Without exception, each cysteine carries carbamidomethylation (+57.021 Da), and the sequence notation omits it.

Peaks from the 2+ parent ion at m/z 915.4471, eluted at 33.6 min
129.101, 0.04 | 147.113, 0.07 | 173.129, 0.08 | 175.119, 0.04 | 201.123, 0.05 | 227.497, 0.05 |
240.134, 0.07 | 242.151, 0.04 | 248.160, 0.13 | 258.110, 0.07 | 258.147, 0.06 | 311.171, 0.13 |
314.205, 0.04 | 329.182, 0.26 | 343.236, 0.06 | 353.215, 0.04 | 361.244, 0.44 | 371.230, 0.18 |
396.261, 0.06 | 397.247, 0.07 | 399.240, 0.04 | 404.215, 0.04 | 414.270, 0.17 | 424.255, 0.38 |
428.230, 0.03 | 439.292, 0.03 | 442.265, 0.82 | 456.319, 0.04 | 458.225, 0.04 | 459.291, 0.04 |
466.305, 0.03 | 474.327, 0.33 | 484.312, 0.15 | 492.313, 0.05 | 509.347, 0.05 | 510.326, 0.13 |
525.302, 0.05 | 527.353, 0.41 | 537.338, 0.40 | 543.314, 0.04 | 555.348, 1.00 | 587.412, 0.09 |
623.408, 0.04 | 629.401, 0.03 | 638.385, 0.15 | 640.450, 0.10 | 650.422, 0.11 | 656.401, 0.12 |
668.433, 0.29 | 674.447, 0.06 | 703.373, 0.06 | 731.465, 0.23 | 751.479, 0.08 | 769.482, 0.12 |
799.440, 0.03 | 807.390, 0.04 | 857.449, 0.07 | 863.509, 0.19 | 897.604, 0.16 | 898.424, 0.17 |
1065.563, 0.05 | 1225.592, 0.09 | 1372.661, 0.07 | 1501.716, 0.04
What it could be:
1) SLQEFCSDPHAVAGALK: 99%
Modified residues: only the fixed ones; Error: +1.0 ppm; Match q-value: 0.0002; Protein: SH3 domain binding protein 1 (SH3BP1, E1BH11); Location: 331-347; Precursor neutral mass: 1828.880 Da
Fragment matches:
m/z 129.101: y1-H2O
m/z 147.113: y1
m/z 173.129: a2
m/z 201.123: b2
m/z 242.151: internal-AVA
m/z 311.171: b3-H2O
m/z 314.205: y3-NH3
m/z 329.182: b3
m/z 371.230: y4-NH3
m/z 442.265: y5-NH3
m/z 458.225: b4
m/z 459.291: y5
m/z 629.401: y7
m/z 863.509: y9
m/z 1065.563: y11
m/z 1225.592: y12
m/z 1372.661: y13
m/z 1501.716: y14

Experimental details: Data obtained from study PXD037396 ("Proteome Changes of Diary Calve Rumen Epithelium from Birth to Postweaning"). Organism(s): Bos taurus. The sample: strain: Holstein; material: rumen epithelium. Protease for the digest: trypsin. How were the spectra acquired? On Q Exactive HF, using HCD.